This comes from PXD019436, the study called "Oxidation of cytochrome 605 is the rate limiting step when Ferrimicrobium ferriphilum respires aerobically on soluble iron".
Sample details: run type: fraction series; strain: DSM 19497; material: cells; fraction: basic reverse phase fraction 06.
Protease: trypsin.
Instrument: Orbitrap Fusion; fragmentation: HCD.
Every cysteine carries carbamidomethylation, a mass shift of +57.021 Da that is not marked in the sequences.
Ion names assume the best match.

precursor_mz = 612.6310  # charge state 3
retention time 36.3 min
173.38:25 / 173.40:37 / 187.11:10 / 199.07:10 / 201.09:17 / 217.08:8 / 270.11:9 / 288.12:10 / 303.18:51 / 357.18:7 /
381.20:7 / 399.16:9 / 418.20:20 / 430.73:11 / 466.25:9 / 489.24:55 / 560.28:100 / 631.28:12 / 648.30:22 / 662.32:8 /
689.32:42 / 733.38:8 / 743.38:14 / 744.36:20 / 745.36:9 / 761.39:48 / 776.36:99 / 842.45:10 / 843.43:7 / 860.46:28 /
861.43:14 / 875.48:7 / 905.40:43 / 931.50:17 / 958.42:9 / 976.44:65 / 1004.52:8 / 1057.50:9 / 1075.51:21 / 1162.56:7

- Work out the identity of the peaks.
  - y2 +QR, 303.18
- y3 +D, 418.20
- y4 +A, 489.24
- y5 +A, 560.28
- y6 +E, 689.32
- y7 +S, 776.36
- y8 +E, 905.40
- y9 +A, 976.44
- y10 +V, 1075.51
- b2 +VS, 187.11
- b6, 648.30
- b7 +L, 761.39
- b8 +V, 860.46
- b9 +A, 931.50
- y9-H2O, 958.42
- y10-H2O, 1057.50
- b6-NH3, 631.28
- b7-H2O, 743.38
- b7-NH3, 744.36
- b8-H2O, 842.45
- b8-NH3, 843.43
- int ES-H2O, 199.07
- int AE, 201.09
- int ES, 217.08
- int AES-H2O, 270.11
- int AES, 288.12
- int NEL, 357.18

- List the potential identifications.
  1. VSAFNELVAESEAADQR | 99%

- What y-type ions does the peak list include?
  y2, y3, y4, y5, y6, y7, y8, y9 and y10.